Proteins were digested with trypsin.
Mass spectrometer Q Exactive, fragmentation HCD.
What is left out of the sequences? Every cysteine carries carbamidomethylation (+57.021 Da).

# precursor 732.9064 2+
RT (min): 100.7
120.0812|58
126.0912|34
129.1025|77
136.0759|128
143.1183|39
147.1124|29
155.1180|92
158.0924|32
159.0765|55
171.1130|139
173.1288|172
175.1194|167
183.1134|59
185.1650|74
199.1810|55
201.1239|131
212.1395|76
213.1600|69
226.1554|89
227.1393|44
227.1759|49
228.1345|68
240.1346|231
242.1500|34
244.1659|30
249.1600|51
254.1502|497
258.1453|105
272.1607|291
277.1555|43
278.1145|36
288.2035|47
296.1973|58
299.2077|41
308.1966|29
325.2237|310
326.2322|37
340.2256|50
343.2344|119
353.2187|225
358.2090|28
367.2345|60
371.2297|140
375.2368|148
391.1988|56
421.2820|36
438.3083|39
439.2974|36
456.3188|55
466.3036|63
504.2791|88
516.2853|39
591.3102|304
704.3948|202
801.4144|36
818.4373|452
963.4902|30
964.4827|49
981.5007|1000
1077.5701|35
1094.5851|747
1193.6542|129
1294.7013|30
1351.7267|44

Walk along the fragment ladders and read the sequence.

The precursor is at m/z 732.9064, its charge is 2+, and its neutral mass is 1463.798 Da.

y series (read from the C-terminus; start 19.018, water plus a proton):
y1 175.1194: +156.1016 = R
y2 288.2035: +113.0841 = L/I
y3 375.2368: +87.0333 = S
y4 504.2791: +129.0423 = E
y5 591.3102: +87.0311 = S
y6 704.3948: +113.0846 = L/I
y7 818.4373: +114.0425 = N
y8 981.5007: +163.0634 = Y
y9 1094.5851: +113.0844 = L/I
y10 1193.6542: +99.0691 = V
y11 1294.7013: +101.0471 = T
y12 1351.7267: +57.0254 = G
Spacing between the final y ion and MH+: 113.08 = L/I

The b series is read from the N-terminus and starts from a proton (1.007):
b2 171.1130: +170.1057 = possibly A + V, or G + L/I (order not shown)
b3 272.1607: +101.0477 = T
b4 371.2297: +99.0690 = V

The matching sequence is LGTVLYNLSESLR, which has a calculated mass of 1463.798 Da. The ladders do not distinguish L from I.

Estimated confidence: confident, 99%
What each peak is: 136.0759 is immonium Y; 143.1183 is a2; 158.0924 is y1-NH3; 159.0765 is int(GT); 171.1130 is b2; 173.1288 is int(TV-CO); 175.1194 is y1; 183.1134 is int(TV-H2O); 185.1650 is int(VL-CO); 201.1239 is int(TV); 213.1600 is int(VL); 228.1345 is int(NL); 240.1346 is int(GTV-H2O); 244.1659 is a3; 249.1600 is int(LY-CO); 254.1502 is b3-H2O; 258.1453 is int(GTV); 272.1607 is b3; 277.1555 is int(LY); 278.1145 is int(YN); 288.2035 is y2; 343.2344 is a4; 353.2187 is b4-H2O; 358.2090 is y3-NH3; 371.2297 is b4; 375.2368 is y3; 391.1988 is int(LYN); 466.3036 is b5-H2O; 504.2791 is y4; 591.3102 is y5; 704.3948 is y6; 801.4144 is y7-NH3; 818.4373 is y7; 963.4902 is y8-H2O; 964.4827 is y8-NH3; 981.5007 is y8; 1094.5851 is y9; 1193.6542 is y10; 1294.7013 is y11; 1351.7267 is y12